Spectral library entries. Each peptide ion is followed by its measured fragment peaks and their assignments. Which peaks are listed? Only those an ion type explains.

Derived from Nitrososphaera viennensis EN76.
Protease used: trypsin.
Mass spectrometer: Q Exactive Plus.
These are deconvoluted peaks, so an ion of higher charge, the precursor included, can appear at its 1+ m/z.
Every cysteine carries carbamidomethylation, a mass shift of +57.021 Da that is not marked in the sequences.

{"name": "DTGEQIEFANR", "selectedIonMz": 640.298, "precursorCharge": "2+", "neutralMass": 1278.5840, "data": [[101.071,16,"immonium Q"],[102.055,7,"immonium E"],[175.119,11,"y(1)"],[187.071,29,"internal-GE"],[189.087,45,"a(2)"],[199.071,7,"b(2)-H2O"],[217.082,37,"b(2)"],[240.096,6,"internal-EQ-H2O"],[243.134,7,"internal-IE"],[256.092,31,"b(3)-H2O"],[258.108,7,"internal-EQ"],[289.161,9,"y(2)"],[315.129,18,"internal-GEQ"],[360.199,34,"y(3)"],[403.145,6,"b(4)"],[507.266,25,"y(4)"],[636.310,100,"y(5)"],[749.396,78,"y(6)"],[860.423,9,"y(7)-NH3"],[877.450,41,"y(7)"],[1063.504,13,"y(9)"]]}
Match confidence: near certain, 99%

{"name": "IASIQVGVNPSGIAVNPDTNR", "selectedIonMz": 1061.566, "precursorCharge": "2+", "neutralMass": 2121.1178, "data": [[173.128,5,"internal-SI-CO"],[175.119,3,"y(1)"],[185.128,6,"b(2)"],[200.139,3,"internal-QV-CO"],[201.123,4,"internal-SI"],[228.135,4,"internal-QV"],[242.150,7,"internal-IQ"],[254.150,15,"b(3)-H2O"],[272.161,14,"b(3)"],[311.172,3,"internal-VNP"],[329.182,9,"internal-SIQ"],[341.218,5,"internal-IQV"],[357.250,4,"a(4)"],[367.235,9,"b(4)-H2O"],[382.209,3,"internal-AVNP"],[384.223,2,"internal-QVGV"],[385.245,4,"b(4)"],[390.209,18,"y(3)"],[400.218,10,"internal-ASIQ"],[428.252,4,"internal-SIQV"],[495.295,4,"b(5)-H2O"],[513.303,10,"b(5)"],[594.364,4,"b(6)-H2O"],[602.289,35,"y(5)"],[612.369,7,"b(6)"],[651.380,3,"b(7)-H2O"],[669.393,4,"b(7)"],[699.306,3,"y(6)-NH3"],[716.332,31,"y(6)"],[750.445,4,"b(8)-H2O"],[768.459,3,"b(8)"],[815.401,9,"y(7)"],[865.483,3,"b(9)-NH3"],[882.505,5,"b(9)"],[886.437,26,"y(8)"],[999.523,3,"y(9)"],[1056.540,10,"y(10)"],[1143.573,6,"y(11)"],[1223.612,5,"y(12)-NH3"],[1240.628,100,"y(12)"],[1337.653,6,"y(13)-NH3"],[1354.672,68,"y(13)"],[1453.741,14,"y(14)"],[1510.760,84,"y(15)"],[1609.829,31,"y(16)"],[1719.871,4,"y(17)-H2O"],[1737.887,12,"y(17)"]]}
Match confidence: near certain, 99%

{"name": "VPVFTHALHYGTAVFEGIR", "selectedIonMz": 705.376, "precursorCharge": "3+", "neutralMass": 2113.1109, "data": [[169.133,92,"a(2)"],[175.119,15,"y(1)"],[197.128,81,"b(2)"],[209.103,5,"internal-HA"],[239.113,4,"internal-TH"],[296.196,11,"b(3)"],[310.150,7,"internal-THA"],[322.187,6,"internal-HAL"],[344.198,12,"internal-PVF"],[345.224,23,"y(3)"],[423.231,3,"internal-THAL"],[457.215,12,"internal-FTHA"],[474.266,8,"y(4)"],[621.335,37,"y(5)"],[653.341,12,"b(12)-H2O²⁺"],[697.863,2,"b(13)²⁺"],[720.403,27,"y(6)"],[752.408,6,"b(7)"],[791.441,25,"y(7)"],[865.488,9,"b(8)"],[892.490,24,"y(8)"],[949.508,100,"y(9)"],[974.557,6,"a(9)"],[1002.550,10,"b(9)"],[1008.022,12,"y(18)²⁺"],[1112.572,75,"y(10)"],[1249.634,80,"y(11)"],[1433.750,17,"y(13)"],[1570.810,23,"y(14)"],[1671.862,34,"y(15)"],[1800.911,10,"y(16)-H2O"],[1818.925,75,"y(16)"],[1917.994,46,"y(17)"],[2015.049,34,"y(18)"]]}
Match confidence: near certain, 99%

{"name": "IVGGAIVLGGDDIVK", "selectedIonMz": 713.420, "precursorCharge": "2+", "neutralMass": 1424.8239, "data": [[129.102,46,"y(1)-H2O"],[147.112,10,"y(1)"],[185.165,100,"a(2)"],[186.087,21,"internal-GGA"],[213.160,12,"b(2)"],[285.155,39,"internal-VGGA"],[299.172,38,"internal-GGAI"],[370.246,20,"a(5)"],[398.238,44,"b(5)"],[646.342,12,"y(6)"],[703.356,53,"y(7)"],[816.445,44,"y(8)"],[915.508,30,"y(9)"],[1028.599,17,"y(10)"],[1213.667,53,"y(13)"]]}
Match confidence: near certain, 99%